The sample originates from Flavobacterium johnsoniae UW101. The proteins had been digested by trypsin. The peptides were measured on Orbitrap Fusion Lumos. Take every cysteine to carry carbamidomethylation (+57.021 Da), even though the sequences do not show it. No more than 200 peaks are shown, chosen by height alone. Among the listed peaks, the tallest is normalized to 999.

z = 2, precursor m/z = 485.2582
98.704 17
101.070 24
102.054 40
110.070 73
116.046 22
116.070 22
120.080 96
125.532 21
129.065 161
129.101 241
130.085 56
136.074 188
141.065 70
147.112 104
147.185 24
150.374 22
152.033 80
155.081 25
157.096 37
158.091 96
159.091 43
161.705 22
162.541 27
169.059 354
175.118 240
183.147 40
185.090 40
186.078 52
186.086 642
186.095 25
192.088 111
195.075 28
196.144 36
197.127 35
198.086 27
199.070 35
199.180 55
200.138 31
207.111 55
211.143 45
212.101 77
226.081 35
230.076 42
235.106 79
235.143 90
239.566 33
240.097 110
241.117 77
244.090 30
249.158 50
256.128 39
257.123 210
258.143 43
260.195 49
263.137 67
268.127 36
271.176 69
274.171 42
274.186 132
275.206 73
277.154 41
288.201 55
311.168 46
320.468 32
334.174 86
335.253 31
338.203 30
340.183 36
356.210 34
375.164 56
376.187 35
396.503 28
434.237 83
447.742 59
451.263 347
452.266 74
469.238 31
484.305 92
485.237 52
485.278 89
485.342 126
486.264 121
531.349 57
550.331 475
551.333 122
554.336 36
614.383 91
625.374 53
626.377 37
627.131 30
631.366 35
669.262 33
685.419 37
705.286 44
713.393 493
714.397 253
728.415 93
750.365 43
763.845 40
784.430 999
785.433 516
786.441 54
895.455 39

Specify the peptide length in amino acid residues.
Length: 8 residues.

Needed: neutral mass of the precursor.
968.502 Da, obtained as 2 × (m/z − 1.00728).

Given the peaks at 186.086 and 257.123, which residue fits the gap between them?
The distance between the peaks is 71.037, which fits the residue mass of alanine (A), 71.037.

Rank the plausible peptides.
GQAYVYLR
Est. probability: 99%

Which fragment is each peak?
101.07: immonium Q, 136.07: immonium Y, 158.09: a2, 169.06: b2-NH3, 175.12: y1, 186.09: b2, 207.11: int(AY-CO), 235.11: int(AY), 235.14: int(YV-CO), 240.10: b3-NH3, 249.16: int(YL-CO), 257.12: b3, 263.14: int(YV), 271.18: y2-NH3, 277.15: int(YL), 288.20: y2, 334.17: int(AYV), 434.24: y3-NH3, 451.26: y3, 452.27: y3 13C, 550.33: y4, 551.33: y4 13C, 713.39: y5, 714.40: y5 13C, 784.43: y6, 785.43: y6 13C, 786.44: y6 13C2, 895.46: y7-NH3